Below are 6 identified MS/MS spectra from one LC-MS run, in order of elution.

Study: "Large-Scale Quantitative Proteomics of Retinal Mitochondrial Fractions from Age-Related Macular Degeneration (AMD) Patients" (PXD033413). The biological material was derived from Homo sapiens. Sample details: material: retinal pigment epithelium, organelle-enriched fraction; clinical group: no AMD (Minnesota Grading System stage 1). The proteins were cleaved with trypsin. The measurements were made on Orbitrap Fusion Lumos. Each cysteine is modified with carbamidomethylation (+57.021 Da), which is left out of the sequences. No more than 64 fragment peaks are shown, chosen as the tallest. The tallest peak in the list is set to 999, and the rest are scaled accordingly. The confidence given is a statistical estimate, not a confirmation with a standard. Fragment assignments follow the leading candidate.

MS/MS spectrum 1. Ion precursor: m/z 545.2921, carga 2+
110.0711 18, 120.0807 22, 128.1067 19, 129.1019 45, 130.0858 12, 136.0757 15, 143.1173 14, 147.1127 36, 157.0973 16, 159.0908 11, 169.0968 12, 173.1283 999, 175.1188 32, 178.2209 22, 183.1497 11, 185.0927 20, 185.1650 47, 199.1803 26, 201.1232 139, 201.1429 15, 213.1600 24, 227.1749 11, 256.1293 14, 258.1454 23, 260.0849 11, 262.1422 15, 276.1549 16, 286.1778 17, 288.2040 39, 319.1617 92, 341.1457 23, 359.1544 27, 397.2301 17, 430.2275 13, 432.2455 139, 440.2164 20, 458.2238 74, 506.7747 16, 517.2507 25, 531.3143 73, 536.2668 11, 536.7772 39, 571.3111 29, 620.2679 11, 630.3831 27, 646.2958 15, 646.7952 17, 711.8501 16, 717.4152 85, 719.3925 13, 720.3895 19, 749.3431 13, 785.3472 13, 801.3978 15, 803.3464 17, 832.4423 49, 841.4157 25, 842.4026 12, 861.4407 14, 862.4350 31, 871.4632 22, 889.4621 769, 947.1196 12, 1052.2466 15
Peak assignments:
147.1127 → y1 +K
262.1422 → y2 +D
319.1617 → y3 +G
432.2455 → y4 +I
531.3143 → y5 +V
630.3831 → y6 +V
717.4152 → y7 +S
832.4423 → y8 +D
889.4621 → y9 +G
201.1232 → b2 +SI
258.1454 → b3 +G
129.1019 → y1-H2O
130.0858 → y1-NH3
173.1283 → a2
536.7772 → precursor-NH3^2
185.1650 → internal-VI-CO
213.1600 → internal-VI
286.1778 → internal-SVV
359.1544 → internal-GDSV
Top candidate: SIGDSVVIGDK, probability 99%
Molecular formula: C46H80N12O18; Precursor mass error: -1.6 ppm

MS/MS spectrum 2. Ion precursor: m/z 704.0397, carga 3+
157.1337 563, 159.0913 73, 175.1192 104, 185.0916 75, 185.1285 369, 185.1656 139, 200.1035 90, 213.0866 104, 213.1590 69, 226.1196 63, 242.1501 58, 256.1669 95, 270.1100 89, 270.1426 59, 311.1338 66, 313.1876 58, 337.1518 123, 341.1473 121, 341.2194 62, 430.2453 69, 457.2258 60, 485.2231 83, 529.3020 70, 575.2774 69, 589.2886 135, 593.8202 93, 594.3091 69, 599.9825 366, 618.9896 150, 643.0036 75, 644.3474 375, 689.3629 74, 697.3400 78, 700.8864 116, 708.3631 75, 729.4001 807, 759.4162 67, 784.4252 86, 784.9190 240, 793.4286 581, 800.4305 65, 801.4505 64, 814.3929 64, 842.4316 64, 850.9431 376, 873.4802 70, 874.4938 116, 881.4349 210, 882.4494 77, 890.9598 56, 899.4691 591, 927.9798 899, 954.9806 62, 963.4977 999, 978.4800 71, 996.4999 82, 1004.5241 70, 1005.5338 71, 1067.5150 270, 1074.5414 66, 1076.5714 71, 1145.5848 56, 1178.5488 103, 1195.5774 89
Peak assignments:
175.1192 → y1 +R
430.2453 → y4 +PSA
529.3020 → y9^2
593.8202 → y10^2 +E
644.3474 → y11^2 +T
700.8864 → y12^2 +I
729.4001 → y13^2 +G
793.4286 → y14^2 +Q
850.9431 → y15^2 +D
899.4691 → y16^2 +P
927.9798 → y17^2 +G
618.9896 → y17^3
963.4977 → y18^2 +A
185.1285 → b2 +AL
256.1669 → b3 +A
313.1876 → b4 +G
814.3929 → y7-NH3
784.4252 → y14-H2O^2
784.9190 → y14-NH3^2
842.4316 → y15-NH3^2
890.9598 → y16-NH3^2
954.9806 → y18-NH3^2
157.1337 → a2
185.0916 → internal-PS
213.0866 → internal-PD
226.1196 → internal-AGP
242.1501 → internal-LAG
270.1100 → internal-GPD
341.1473 → internal-PDQ
Top candidate: ALAGPDQGITEILMNRPSAR, probability 99%
Molecular formula: C89H152N28O29S; Precursor mass error: -1.3 ppm

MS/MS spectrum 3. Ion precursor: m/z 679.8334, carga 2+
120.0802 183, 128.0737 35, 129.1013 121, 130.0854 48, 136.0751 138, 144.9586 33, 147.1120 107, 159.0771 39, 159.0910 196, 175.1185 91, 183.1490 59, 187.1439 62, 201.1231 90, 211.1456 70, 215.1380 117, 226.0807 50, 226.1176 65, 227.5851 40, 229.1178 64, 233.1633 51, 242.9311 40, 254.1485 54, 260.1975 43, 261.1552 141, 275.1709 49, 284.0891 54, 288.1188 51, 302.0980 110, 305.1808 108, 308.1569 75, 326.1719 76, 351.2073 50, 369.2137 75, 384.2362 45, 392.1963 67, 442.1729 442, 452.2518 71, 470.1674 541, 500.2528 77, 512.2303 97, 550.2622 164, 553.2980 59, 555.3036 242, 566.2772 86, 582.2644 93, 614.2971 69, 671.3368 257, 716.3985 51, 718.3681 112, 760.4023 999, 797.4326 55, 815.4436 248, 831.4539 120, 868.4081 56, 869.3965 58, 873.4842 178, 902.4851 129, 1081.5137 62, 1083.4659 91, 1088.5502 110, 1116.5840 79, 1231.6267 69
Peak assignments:
147.1120 → y1 +K
275.1709 → y2 +Q
716.3985 → y6
326.1719 → b3 +(-17.03)-QLT
512.2303 → b5 +AD
129.1013 → y1-H2O
130.0854 → y1-NH3
308.1569 → b3-H2O
Top candidate: (-17.03)-QLTADMQALEQK, probability 90%
Molecular formula: C57H95N15O21S; Precursor mass error: -1.9 ppm

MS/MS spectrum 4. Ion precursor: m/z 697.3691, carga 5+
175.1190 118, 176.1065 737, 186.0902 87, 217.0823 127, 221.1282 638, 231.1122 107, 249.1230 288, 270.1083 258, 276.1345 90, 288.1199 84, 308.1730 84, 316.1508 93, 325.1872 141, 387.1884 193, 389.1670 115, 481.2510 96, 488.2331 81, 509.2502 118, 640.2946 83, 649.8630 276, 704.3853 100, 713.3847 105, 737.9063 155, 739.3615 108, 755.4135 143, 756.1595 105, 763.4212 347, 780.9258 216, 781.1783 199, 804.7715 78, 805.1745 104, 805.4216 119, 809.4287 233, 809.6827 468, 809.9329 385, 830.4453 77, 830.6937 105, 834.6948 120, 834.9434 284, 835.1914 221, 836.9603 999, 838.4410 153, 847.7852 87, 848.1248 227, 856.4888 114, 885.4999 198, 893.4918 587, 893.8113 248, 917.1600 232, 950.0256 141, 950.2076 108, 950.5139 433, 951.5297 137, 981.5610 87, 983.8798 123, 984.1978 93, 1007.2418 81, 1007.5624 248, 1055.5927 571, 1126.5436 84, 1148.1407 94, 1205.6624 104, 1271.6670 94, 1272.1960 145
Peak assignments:
175.1190 → y1 +R
856.4888 → y8
649.8630 → y12^2
763.4212 → y14^2 +QV
836.9603 → y15^2 +F
893.4918 → y16^2 +I
1055.5927 → y19^2 +PNL
1148.1407 → y21^2 +GK
1205.6624 → y22^2 +D
847.7852 → y23^3 +M
917.1600 → y25^3 +AH
249.1230 → b2 +FT
805.4216 → b8
231.1122 → b2-H2O
221.1282 → a2
270.1083 → internal-DTA-H2O
288.1199 → internal-DTA
308.1730 → internal-VAH
325.1872 → internal-PNL
387.1884 → internal-DTAV
389.1670 → internal-TDTA
848.1248 → y23^3 iso1
Top candidate: FTDTAVVAHMDGKPNLIFQVANTRPSPLTSVR, probability 90%
Molecular formula: C154H248N44O46S; Precursor mass error: -1.4 ppm

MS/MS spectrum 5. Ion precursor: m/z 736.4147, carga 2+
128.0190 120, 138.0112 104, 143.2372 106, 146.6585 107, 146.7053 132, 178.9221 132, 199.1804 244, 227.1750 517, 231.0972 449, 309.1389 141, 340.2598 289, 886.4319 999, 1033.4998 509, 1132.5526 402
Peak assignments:
886.4319 → y7
1033.4998 → y8 +F
227.1750 → b2 +LL
340.2598 → b3 +I
199.1804 → a2
Top candidate: LLIVFPHFCLGR, probability 90%
Molecular formula: C71H110N18O14S; Precursor mass error: -1.4 ppm

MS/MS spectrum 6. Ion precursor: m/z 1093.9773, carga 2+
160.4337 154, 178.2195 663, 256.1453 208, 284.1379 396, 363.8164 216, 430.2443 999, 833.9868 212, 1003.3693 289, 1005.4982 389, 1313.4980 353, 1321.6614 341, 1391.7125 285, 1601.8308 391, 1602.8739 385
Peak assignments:
430.2443 → y3 +PWK
1321.6614 → y10
1003.3693 → b8
1313.4980 → b10 +FY
Top candidate: (-17.03)-QDSPYYEHFYMALEPWK, probability 90%
Molecular formula: C105H135N21O29S; Precursor mass error: -2.5 ppm